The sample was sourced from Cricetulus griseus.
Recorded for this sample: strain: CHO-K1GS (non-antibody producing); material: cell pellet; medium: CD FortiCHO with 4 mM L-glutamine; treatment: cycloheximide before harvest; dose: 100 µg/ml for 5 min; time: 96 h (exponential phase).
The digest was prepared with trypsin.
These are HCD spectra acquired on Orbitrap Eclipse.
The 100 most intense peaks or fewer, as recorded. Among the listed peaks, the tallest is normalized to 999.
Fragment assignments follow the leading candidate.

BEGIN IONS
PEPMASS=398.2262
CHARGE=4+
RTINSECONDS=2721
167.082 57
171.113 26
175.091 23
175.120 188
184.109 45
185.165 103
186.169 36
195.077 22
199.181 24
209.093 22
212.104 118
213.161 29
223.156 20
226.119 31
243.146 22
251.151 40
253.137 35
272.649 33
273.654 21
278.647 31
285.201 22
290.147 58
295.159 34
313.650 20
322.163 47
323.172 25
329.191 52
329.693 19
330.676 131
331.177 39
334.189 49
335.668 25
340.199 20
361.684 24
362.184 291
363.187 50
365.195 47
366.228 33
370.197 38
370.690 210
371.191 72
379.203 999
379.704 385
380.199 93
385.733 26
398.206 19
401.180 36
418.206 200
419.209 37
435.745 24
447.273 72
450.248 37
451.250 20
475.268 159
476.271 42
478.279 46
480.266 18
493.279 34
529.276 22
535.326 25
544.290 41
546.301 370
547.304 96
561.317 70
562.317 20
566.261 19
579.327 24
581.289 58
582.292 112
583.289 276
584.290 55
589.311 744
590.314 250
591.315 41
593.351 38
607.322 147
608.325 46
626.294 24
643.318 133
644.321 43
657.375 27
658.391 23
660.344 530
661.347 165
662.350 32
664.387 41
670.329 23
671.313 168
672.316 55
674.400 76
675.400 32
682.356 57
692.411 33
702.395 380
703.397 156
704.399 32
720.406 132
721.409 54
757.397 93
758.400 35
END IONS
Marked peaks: 175.120 -> y1+; 290.147 -> y2+; 418.206 -> y3+; 546.301 -> y4+; 660.344 -> y5+; 330.676 -> y5++; 757.397 -> y6+; 379.203 -> y6++; 253.137 -> y6+++; 435.745 -> y7++; 493.279 -> b4+; 607.322 -> b5+; 720.406 -> b6+; 401.180 -> y3-NH3+; 529.276 -> y4-NH3+; 643.318 -> y5-NH3+; 322.163 -> y5-NH3++; 370.197 -> y6-H2O++; 370.690 -> y6-NH3++; 362.184 -> b3-H2O+; 475.268 -> b4-H2O+; 589.311 -> b5-H2O+; 295.159 -> b5-H2O++; 702.395 -> b6-H2O+; 579.327 -> a5+; 692.411 -> a6+; 184.109 -> int(PN-CO); 212.104 -> int(PN); 223.156 -> int(LH-CO); 243.146 -> int(NK); 251.151 -> int(LH); 340.199 -> int(PNK); 365.195 -> int(HIN); 478.279 -> int(LHIN); 583.289 -> int(PNKQD); 331.177 -> y5++ isotope; 363.187 -> b3-H2O+ isotope; 371.191 -> y6-NH3++ isotope; 379.704 -> y6++ isotope; 419.209 -> y3+ isotope; 476.271 -> b4-H2O+ isotope; 547.304 -> y4+ isotope; 584.290 -> int(PNKQD) isotope; 590.314 -> b5-H2O+ isotope; 591.315 -> b5-H2O+ 2nd isotope; 608.325 -> b5+ isotope; 644.321 -> y5-NH3+ isotope; 661.347 -> y5+ isotope; 662.350 -> y5+ 2nd isotope; 703.397 -> b6-H2O+ isotope; 704.399 -> b6-H2O+ 2nd isotope; 721.409 -> b6+ isotope; 758.400 -> y6+ isotope
Call: ELHINIIPNKQDR (weak); ELHINLIPNKQDR (weak)
I/L variants: identical fragment masses.